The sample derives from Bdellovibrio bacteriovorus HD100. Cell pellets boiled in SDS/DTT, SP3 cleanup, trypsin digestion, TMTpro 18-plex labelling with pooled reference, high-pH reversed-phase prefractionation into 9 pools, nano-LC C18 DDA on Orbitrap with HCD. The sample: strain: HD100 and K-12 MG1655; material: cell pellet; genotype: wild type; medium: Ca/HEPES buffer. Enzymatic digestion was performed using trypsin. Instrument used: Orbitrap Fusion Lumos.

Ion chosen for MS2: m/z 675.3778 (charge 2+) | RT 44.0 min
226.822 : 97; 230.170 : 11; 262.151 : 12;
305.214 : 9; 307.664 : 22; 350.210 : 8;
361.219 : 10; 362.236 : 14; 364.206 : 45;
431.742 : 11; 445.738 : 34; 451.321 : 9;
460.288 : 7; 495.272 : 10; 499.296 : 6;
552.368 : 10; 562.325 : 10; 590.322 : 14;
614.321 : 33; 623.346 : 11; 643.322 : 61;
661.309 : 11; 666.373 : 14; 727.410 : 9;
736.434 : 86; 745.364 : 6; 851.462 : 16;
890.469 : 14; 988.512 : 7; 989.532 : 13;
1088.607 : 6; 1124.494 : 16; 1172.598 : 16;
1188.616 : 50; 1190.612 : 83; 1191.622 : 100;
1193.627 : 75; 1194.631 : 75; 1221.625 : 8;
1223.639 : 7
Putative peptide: [+304.2071]-GHDLYVVSR
Confidence in the match: near certain, 99%
Modifications: a TMTpro tag on the N-terminus
Formula: C54[13C]7H97N15[15N]2O17
Theoretical neutral mass: 1348.7424 Da
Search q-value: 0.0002
Protein match: Cell division inhibitor SULA (sulA, Q6ML18)
Protein positions: 24-32
Matched peaks:
226.822 : 97 [n/a]; 230.170 : 11 [n/a]; 262.151 : 12 [y(2)];
305.214 : 9 [whole tag]; 307.664 : 22 [n/a]; 350.210 : 8 [n/a];
361.219 : 10 [y(3)]; 362.236 : 14 [b(1)]; 364.206 : 45 [b(4)²⁺];
431.742 : 11 [n/a]; 445.738 : 34 [b(5)²⁺]; 451.321 : 9 [n/a];
460.288 : 7 [y(4)]; 495.272 : 10 [b(6)²⁺]; 499.296 : 6 [b(2)];
552.368 : 10 [n/a]; 562.325 : 10 [n/a]; 590.322 : 14 [n/a];
614.321 : 33 [b(3)]; 623.346 : 11 [y(5)]; 643.322 : 61 [n/a];
661.309 : 11 [n/a]; 666.373 : 14 [precursor-H2O²⁺]; 727.410 : 9 [b(4)];
736.434 : 86 [y(6)]; 745.364 : 6 [n/a]; 851.462 : 16 [y(7)];
890.469 : 14 [b(5)]; 988.512 : 7 [y(8)]; 989.532 : 13 [b(6)];
1088.607 : 6 [b(7)]; 1124.494 : 16 [n/a]; 1172.598 : 16 [n/a];
1188.616 : 50 [n/a]; 1190.612 : 83 [n/a]; 1191.622 : 100 [n/a];
1193.627 : 75 [n/a]; 1194.631 : 75 [n/a]; 1221.625 : 8 [n/a];
1223.639 : 7 [n/a]